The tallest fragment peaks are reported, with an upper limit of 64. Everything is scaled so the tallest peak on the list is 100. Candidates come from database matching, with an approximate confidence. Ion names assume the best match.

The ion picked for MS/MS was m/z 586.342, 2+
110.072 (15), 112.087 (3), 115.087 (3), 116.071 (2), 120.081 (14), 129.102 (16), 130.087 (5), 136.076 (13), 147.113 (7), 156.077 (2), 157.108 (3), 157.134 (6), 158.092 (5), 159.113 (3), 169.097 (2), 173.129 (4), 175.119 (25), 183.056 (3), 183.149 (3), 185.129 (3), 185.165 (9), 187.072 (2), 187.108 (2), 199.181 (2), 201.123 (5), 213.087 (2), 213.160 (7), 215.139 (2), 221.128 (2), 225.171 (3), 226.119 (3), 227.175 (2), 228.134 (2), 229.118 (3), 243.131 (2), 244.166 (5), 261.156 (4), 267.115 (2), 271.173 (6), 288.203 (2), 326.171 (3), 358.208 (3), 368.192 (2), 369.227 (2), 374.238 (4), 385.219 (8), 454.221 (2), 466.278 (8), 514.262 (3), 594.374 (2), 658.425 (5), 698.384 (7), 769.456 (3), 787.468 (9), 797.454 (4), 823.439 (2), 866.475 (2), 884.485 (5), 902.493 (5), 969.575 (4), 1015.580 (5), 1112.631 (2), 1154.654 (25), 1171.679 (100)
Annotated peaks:
175.12: y1
288.20: y2
658.43: y6
787.47: y7
902.49: y8
1015.58: y9
385.22: b3
514.26: b4
698.38: b6
797.45: b7
884.49: b8
157.11: y1-18
158.09: y1-17
358.21: y3-17
769.46: y7-18
368.19: b3-17
866.48: b8-18
1171.68: precursor
112.09: R-17 immonium
Putative peptide: RLDEALVSLR (99%)
Modified residues: none
Bond coverage: 8 of 9

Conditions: Organisms in this study: Spodoptera frugiperda and Trichoplusia ni. Recorded for this sample: strain: Sf21; material: cells; extract: tryptic peptides, high pH reversed-phase prefractionated; method: MaxQuant Andromeda peak list, HCD FTMS. Peptides were generated by digestion with trypsin. These are deconvoluted peaks, so an ion of higher charge, the precursor included, can appear at its 1+ m/z.